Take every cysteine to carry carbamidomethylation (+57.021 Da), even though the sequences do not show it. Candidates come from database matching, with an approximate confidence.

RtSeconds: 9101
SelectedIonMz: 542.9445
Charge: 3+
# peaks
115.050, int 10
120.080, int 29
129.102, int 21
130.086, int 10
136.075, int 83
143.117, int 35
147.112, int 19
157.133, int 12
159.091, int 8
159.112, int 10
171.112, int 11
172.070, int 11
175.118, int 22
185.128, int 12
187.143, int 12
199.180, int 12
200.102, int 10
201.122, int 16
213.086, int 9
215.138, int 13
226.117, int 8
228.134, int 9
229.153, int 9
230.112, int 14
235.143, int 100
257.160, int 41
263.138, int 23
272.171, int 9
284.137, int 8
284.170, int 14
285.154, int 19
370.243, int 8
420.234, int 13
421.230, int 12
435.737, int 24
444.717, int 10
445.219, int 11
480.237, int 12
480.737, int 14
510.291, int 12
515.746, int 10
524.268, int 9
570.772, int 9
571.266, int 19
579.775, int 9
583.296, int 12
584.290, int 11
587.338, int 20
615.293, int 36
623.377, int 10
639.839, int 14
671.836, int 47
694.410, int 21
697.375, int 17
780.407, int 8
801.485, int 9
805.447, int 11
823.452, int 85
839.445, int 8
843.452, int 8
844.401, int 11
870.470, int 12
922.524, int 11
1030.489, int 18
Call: GGGILAQWM[+15.9949]LYHHK
How sure: 0.65
Other candidates: GGGIIAQWM[+15.9949]LYHHK (0.35)
These differ only by I and L, which have the same mass.
Precursor neutral mass: 1625.812 Da
Fragment assignments for the leading candidate:
imm. Y	136.075
y10++	671.836
a4	257.160
y9++	615.293
y1-H2O	129.102
y8-NH3++	571.266
y1	147.112
b4	285.154
y7	1030.489
y5	697.375
y2	284.170
y10-CH4SO++	639.839
y9-CH4SO++	583.296
y3	421.230
y6	844.401
b3	172.070
y4	584.290
y7++	515.746
b2	115.050
y1-NH3	130.086
y8++	579.775
int. GGI	228.134
imm. W	159.091
y4-NH3++	284.137
y6-CH4SO	780.407

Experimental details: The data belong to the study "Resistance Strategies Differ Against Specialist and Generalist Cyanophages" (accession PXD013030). Recorded for this sample: organism: Synechococcus; treatment: cyanophage infection. The peptides come from proteins digested with trypsin. Instrument: Q Exactive; fragmentation: HCD.